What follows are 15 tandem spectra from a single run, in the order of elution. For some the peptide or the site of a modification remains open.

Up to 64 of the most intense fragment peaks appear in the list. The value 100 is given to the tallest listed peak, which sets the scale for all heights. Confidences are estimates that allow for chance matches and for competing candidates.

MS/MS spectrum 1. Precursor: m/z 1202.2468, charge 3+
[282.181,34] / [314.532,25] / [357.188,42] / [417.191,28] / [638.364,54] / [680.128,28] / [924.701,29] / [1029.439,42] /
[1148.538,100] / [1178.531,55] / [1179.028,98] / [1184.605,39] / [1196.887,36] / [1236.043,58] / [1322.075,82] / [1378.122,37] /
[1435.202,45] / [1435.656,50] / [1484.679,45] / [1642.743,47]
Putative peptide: KNNPAIVIIGNN[+0.9840]GQIHYDHQNDGASQALASC[+57.0215]QR
Reliability: probable, 90%
Annotation:
- y11+, 1148.538
- y21++ isotope, 1179.028
- y22++, 1236.043
- y21++, 1178.531
- b6+, 638.364
- y15+, 1642.743
- y18++, 1029.439
- b3+, 357.188
- y25++, 1378.122
- PAI internal, 282.181

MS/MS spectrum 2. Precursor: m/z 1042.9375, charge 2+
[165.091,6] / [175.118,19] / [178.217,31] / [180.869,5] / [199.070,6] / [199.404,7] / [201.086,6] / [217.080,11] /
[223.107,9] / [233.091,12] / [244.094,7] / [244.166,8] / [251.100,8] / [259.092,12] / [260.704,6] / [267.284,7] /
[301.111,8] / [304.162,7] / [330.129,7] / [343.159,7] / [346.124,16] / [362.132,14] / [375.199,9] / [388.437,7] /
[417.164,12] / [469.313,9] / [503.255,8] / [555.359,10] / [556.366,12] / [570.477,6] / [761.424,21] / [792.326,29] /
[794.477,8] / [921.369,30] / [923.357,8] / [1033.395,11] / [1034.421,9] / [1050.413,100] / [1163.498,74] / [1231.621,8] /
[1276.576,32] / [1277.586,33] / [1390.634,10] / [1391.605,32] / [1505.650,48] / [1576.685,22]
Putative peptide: YSEEANN[+0.9840]LIEEC[+57.0215]EQAER
Reliability: favoured, 80%
Next best: YSEEAN[+0.9840]NLIEEC[+57.0215]EQAER, outside chance, 20%
Positional isomers that this scan does not fully resolve.
Annotation for the first candidate:
- y8+, 1050.413
- y9+, 1163.498
- y12+, 1505.650
- y10+ isotope, 1277.586
- y11+, 1391.605
- y10+, 1276.576
- y7+, 921.369
- y6+, 792.326
- y13+, 1576.685
- y1+, 175.118
- SEE internal, 346.124
- b3-H2O+, 362.132
- EE internal, 259.092
- b2-H2O+, 233.091
- SE internal, 217.080
- y8-NH3+, 1033.395
- precursor-NH3++, 1034.421
- y3+, 375.199
- a2+, 223.107
- b2+, 251.100
- y4+, 503.255
- ANN[+0.9840] internal, 301.111
- y2+, 304.162
- EEA internal, 330.129
- NN[+0.9840]L internal, 343.159
- EA internal, 201.086
- SE-H2O internal, 199.070

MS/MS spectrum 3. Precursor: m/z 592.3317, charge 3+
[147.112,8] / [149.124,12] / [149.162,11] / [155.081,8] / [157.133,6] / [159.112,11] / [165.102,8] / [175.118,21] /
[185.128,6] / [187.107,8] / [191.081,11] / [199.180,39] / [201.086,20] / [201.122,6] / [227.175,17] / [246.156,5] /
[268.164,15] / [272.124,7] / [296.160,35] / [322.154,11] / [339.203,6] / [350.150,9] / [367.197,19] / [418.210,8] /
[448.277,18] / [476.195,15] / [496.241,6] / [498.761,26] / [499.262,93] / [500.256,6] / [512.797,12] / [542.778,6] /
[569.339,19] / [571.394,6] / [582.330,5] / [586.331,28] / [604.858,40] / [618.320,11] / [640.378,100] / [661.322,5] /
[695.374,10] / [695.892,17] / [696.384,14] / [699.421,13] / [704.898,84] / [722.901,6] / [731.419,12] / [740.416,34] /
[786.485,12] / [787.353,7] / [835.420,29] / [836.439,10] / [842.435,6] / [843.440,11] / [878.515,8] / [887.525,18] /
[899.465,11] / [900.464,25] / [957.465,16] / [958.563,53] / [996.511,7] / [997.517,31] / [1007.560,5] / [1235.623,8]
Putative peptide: not identified

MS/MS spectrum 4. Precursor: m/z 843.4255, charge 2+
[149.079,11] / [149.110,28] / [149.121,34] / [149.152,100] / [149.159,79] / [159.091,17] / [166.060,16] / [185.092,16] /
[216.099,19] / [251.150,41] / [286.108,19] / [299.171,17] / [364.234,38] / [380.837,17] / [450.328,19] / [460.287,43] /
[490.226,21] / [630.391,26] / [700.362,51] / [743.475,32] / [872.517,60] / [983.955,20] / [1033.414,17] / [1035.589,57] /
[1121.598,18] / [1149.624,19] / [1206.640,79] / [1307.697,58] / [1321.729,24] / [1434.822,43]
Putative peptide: YSQTGNYELAVALSR[+14.0157]
Reliability: probable, 85%
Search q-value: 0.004
Annotation:
- y11+, 1206.640
- y8+, 872.517
- y12+, 1307.697
- y9+, 1035.589
- y4+, 460.287
- y7+, 743.475
- y6+, 630.391
- y10+, 1149.624

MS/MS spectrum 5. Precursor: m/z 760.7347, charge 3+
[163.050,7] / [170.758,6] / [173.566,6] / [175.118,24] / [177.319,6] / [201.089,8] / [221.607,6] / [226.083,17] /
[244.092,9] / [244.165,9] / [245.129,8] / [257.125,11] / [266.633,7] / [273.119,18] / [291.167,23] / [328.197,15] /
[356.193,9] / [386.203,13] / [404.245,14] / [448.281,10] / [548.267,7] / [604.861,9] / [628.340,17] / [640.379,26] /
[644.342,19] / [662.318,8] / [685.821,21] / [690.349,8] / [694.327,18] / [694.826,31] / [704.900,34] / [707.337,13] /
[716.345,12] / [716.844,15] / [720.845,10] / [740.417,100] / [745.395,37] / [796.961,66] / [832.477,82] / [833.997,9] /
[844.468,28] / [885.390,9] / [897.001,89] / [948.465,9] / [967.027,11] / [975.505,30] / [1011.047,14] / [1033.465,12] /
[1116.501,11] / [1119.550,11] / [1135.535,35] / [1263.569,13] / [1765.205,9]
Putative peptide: EN[+0.9840]SREALAEAALESPRPALVR
Reliability: favoured, 80%
Next best: ENSREALAEAALESPRPALVR with an M+1 precursor, outside chance, 10%
The extra dalton could be deamidation or an isotope peak.
Annotation for the first candidate:
- y14++, 740.417
- y17++, 897.001
- y16++, 832.477
- y15++, 796.961
- y13++, 704.900
- y12++, 640.379
- y1+, 175.118
- y8++, 448.281
- y11++, 604.861
- EA internal, 201.089

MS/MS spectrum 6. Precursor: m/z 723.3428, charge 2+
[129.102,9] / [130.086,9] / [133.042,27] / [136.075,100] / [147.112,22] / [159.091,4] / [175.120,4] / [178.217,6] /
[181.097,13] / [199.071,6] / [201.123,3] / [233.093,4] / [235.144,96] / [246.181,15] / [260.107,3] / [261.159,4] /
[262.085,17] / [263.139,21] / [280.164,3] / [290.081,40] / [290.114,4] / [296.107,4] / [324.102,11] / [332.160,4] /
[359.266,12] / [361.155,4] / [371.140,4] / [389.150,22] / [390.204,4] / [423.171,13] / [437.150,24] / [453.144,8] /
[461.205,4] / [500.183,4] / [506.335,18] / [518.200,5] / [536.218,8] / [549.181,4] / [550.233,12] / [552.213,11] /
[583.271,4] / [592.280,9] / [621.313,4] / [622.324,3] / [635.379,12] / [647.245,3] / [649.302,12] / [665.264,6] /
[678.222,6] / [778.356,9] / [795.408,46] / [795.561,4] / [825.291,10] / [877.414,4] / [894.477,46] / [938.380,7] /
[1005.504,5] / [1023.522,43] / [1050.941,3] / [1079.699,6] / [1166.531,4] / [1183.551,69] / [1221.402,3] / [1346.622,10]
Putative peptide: VYC[+57.0215]EVC[+57.0215]EFLVK
Reliability: secure, 99%
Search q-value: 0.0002 | Peptide ends: one end was not made by the enzyme
Annotation:
- immonium Y, 136.075
- a2+, 235.144
- y9+, 1183.551
- y7+, 894.477
- y6+, 795.408
- y8+, 1023.522
- C[+57.0215]E internal, 290.081
- immonium C(cam), 133.042
- C[+57.0215]EF internal, 437.150
- y1+, 147.112
- C[+57.0215]EV internal, 389.150
- b2+, 263.139
- y4+, 506.335
- C[+57.0215]E-CO internal, 262.085
- y2+, 246.181
- b3+, 423.171
- C[+57.0215]EFL internal, 550.233
- y5+, 635.379
- y3+, 359.266
- YC[+57.0215] internal, 324.102
- b4+, 552.213
- y10+, 1346.622
- y9++, 592.280
- y1-H2O+, 129.102
- y1-NH3+, 130.086
- YC[+57.0215]E internal, 453.144
- VC[+57.0215]EF internal, 536.218
- y8-H2O+, 1005.504
- y9-H2O++, 583.271
- C[+57.0215]EVC[+57.0215] internal, 549.181
- y9-NH3+, 1166.531
- EFL internal, 390.204
- FL internal, 261.159
- C[+57.0215]EV-H2O internal, 371.140
- YC[+57.0215]-CO internal, 296.107
- VC[+57.0215] internal, 260.107

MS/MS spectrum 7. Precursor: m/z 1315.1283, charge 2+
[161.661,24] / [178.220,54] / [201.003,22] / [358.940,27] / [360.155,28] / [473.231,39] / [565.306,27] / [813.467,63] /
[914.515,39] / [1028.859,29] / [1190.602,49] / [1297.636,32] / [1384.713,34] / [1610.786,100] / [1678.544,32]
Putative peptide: SGNTLVSSSADPEGHFETPIWIER
Reliability: probable, 90%
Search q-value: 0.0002 | Peptide ends: one end was not made by the enzyme
Annotation:
- y13+, 1610.786
- y6+, 813.467
- y9+, 1190.602
- b5+, 473.231
- y7+, 914.515
- y11+, 1384.713
- b4+, 360.155

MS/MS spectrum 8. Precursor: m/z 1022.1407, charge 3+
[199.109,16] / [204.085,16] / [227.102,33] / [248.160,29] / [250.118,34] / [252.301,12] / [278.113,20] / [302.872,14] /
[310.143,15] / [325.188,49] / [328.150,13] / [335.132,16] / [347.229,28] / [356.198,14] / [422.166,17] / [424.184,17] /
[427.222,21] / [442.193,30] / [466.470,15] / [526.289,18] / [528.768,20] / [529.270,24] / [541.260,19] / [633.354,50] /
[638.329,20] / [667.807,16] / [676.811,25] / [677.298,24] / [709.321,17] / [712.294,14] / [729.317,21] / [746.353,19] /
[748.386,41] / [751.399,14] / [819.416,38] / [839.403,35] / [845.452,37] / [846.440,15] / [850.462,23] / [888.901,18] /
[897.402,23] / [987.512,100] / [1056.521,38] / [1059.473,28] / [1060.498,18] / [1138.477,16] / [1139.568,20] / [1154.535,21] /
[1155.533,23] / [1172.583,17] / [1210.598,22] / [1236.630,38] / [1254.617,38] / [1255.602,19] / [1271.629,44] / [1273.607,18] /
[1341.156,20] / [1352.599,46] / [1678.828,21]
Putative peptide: NYGSPINPSEIVPETNPTS[+79.9663]PAADGTQVTK
Reliability: secure, 99%
Annotation:
- y10+, 987.512
- y6+, 633.354
- PIN internal, 325.188
- y13+, 1352.599
- b12+, 1271.629
- y7+, 748.386
- b12-NH3+, 1254.617
- y11-H3PO4+, 1056.521
- y8+, 819.416
- a2+, 250.118
- PE internal, 227.102
- PETN internal, 442.193
- y2+, 248.160
- b10+, 1059.473
- y3+, 347.229
- y13++, 676.811
- y11-H3PO4++ isotope, 529.270
- y17++, 897.402
- b11-NH3+, 1155.533
- b11-H2O+, 1154.535
- PSEI internal, 427.222
- b7-NH3+, 729.317
- b2+, 278.113
- y11-H3PO4++, 528.768
- b7+, 746.353
- y24++, 1273.607
- PSEIV internal, 526.289
- b4+, 422.166
- y13-H2O++, 667.807
- PT internal, 199.109
- b3+, 335.132
- PET internal, 328.150

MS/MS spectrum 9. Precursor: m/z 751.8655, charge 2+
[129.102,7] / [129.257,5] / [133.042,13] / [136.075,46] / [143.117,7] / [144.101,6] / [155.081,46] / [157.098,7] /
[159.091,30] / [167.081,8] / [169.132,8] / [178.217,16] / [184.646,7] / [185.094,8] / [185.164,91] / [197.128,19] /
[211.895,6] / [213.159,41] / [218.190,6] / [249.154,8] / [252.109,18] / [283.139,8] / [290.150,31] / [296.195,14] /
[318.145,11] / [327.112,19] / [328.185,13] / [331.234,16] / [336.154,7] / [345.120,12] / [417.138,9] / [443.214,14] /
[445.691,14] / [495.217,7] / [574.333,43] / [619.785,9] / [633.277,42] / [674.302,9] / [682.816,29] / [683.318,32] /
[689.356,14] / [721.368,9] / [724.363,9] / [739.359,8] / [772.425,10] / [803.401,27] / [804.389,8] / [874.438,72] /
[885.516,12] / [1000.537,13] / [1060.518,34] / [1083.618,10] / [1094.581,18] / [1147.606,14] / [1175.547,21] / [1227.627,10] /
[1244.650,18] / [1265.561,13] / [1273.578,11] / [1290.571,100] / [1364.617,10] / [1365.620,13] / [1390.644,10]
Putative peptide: none found

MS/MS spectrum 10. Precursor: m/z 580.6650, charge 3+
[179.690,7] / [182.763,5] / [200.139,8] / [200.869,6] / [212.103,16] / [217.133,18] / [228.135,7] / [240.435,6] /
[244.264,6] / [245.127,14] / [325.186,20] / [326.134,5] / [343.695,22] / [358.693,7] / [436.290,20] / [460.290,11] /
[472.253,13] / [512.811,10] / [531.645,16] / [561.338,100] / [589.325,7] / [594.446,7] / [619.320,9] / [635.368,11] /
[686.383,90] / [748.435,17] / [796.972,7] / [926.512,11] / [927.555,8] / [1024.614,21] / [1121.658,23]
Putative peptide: FPNLFPPLKPETVAR[+14.0157]
Reliability: favoured, 70%
Next best: FPNLFPPLKPE[+14.0157]TVAR, outside chance, 15%
Positional isomers that this scan does not fully resolve.
Annotation for the first candidate:
- y10++, 561.338
- y6+, 686.383
- y10+, 1121.658
- y6++, 343.695
- y9+, 1024.614
- PNL internal, 325.186
- PPLK internal, 436.290
- a2+, 217.133
- y13++, 748.435
- PN internal, 212.103
- y14+++, 531.645
- b2+, 245.127
- b4+, 472.253
- y4+, 460.290
- b8+, 926.512
- y9++, 512.811
- b5+, 619.320
- NL-CO internal, 200.139
- y8+, 927.555
- y14++, 796.972
- NL internal, 228.135
- y5+, 589.325

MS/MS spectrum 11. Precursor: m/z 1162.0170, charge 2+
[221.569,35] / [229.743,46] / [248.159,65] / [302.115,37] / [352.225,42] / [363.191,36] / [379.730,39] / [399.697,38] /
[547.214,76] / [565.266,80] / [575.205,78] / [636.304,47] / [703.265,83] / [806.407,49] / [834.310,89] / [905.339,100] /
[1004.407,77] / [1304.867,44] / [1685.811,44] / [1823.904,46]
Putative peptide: C[+39.9949]FFHQMAVEQGQAGLAAMDTK
Reliability: favoured, 70%
Annotation:
- b7+, 905.339
- b6+, 834.310
- b5+, 703.265
- y5+, 565.266
- b4+, 575.205
- b8+, 1004.407
- a4+, 547.214
- y2+, 248.159
- y8+, 806.407
- y6+, 636.304
- y3+, 363.191

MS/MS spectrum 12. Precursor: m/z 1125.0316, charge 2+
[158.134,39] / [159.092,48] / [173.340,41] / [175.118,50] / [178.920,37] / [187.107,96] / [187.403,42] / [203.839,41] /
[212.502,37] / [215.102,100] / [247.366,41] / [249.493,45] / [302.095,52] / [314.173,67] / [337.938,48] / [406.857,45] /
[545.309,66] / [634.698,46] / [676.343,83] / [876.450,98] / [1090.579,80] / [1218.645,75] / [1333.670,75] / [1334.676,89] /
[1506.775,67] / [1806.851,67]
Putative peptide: DVVEN[+0.9840]GETADQTLSLMEQLR
Reliability: secure, 99%
Annotation:
- b2+, 215.102
- y7+, 876.450
- a2+, 187.107
- y11+ isotope, 1334.676
- y5+, 676.343
- y9+, 1090.579
- y10+, 1218.645
- y11+, 1333.670
- b3+, 314.173
- y16+, 1806.851
- y4+, 545.309
- EN[+0.9840]G internal, 302.095
- y1+, 175.118

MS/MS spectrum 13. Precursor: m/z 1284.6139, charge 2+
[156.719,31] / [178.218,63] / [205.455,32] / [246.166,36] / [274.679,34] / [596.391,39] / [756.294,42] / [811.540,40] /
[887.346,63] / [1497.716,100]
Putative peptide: C[+57.0215]QTHQTMPVTSILPMDVSQNPLA
Reliability: uncertain, 60%
Annotation:
- b13+, 1497.716
- b7+, 887.346
- b6+, 756.294

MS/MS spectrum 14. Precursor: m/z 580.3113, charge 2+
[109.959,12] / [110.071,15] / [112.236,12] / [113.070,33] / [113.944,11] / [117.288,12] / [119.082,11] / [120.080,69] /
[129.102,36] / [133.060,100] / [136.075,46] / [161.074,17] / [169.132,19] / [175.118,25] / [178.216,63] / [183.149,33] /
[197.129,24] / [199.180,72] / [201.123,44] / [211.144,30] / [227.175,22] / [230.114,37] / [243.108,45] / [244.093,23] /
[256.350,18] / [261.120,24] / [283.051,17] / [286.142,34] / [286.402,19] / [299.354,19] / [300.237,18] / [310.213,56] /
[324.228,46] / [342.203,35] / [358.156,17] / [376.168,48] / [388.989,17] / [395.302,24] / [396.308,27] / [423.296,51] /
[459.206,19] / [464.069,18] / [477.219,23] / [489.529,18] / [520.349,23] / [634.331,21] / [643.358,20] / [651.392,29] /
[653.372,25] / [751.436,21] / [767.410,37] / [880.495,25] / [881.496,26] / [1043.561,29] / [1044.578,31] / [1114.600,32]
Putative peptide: VPIIPMFTQN
Reliability: secure, 99%
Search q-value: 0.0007 | Peptide ends: one end was not made by the enzyme
Annotation:
- y1+, 133.060
- immonium F, 120.080
- b3+, 310.213
- b4+, 423.296
- PMF internal, 376.168
- PII internal, 324.228
- y2-H2O+, 243.108
- b6+, 651.392
- b8-H2O+, 881.496
- a4+, 395.302
- y2+, 261.120
- b2+, 197.129
- b5+, 520.349
- y2-NH3+, 244.093
- PMFT internal, 477.219
- a2+, 169.132

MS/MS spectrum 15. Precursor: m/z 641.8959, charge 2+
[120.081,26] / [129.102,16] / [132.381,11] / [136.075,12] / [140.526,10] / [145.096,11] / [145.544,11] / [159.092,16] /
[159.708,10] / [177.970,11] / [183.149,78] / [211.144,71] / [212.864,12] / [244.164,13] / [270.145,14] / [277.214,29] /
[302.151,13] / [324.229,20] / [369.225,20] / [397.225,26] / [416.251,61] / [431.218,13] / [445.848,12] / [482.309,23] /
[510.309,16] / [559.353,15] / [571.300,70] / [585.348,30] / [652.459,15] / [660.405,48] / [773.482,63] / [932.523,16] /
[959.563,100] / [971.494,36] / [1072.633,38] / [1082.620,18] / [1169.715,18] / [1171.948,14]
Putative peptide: IPLWLTGSLLR[+14.0157]
Reliability: probable, 85%
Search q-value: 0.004
Annotation:
- y8+, 959.563
- a2+, 183.149
- b2+, 211.144
- y7+, 773.482
- y6+, 660.405
- y9+, 1072.633
- y10++, 585.348
- PLW internal, 397.225
- a4+, 482.309
- b3+, 324.229
- y10+, 1169.715
- immonium W, 159.092
- b4+, 510.309
- y5+, 559.353

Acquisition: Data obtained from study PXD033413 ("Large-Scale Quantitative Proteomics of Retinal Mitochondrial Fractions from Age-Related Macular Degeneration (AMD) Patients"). Species of origin: Homo sapiens. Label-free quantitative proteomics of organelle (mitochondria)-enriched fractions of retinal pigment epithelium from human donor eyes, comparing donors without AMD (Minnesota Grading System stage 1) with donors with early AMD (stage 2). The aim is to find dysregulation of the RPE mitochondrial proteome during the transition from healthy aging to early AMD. Sample details: material: retinal pigment epithelium, organelle-enriched fraction; clinical group: no AMD (Minnesota Grading System stage 1). Proteolysis: trypsin. Run on Orbitrap Fusion Lumos.